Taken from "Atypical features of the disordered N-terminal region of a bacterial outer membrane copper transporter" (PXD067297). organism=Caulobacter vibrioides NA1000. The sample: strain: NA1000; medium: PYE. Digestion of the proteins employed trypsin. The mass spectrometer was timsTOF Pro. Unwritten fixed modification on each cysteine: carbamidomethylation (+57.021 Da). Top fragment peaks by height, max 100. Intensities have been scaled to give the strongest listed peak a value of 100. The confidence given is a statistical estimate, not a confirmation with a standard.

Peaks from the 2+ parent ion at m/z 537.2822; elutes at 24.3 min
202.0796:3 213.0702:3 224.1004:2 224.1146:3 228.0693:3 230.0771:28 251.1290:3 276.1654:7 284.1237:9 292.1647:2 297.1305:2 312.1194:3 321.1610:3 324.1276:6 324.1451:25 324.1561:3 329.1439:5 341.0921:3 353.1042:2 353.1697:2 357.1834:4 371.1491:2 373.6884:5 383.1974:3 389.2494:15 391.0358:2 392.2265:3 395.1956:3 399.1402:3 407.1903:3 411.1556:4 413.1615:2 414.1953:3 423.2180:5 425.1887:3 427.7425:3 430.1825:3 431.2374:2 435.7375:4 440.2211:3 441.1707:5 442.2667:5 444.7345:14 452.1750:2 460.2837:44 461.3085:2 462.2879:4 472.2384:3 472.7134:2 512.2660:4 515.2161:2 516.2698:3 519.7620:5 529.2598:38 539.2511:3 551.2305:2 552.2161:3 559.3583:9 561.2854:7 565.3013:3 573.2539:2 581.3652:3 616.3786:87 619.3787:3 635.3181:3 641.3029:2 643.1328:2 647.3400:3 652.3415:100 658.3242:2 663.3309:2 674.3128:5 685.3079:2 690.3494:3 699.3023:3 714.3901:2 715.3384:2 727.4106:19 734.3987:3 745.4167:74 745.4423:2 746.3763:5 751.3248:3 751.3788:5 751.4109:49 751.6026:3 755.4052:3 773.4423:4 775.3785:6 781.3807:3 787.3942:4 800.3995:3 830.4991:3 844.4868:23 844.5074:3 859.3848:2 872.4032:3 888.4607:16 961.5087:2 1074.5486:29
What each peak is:
mz,ion
276.1654,y_2 +TR
389.2494,y_3 +L
460.2837,y_4 +A
559.3583,y_5 +V
616.3786,y_6 +G
745.4167,y_7 +E
844.4868,y_8 +V
230.0771,b_2 +DN
329.1439,b_3 +V
515.2161,b_5 +EG
685.3079,b_7 +VA
727.4106,y_7-18
312.1194,b_3-17
781.3807,b_8-17
202.0796,a_2
Peptide call: DNVEGVALTR [high, 99%]
Modifications: none
Molecular formula: C44H76N14O17
Error: -1.3 ppm
Share of listed intensity explained: 38%
Order not shown by the fragments: D1-N2, T9-R10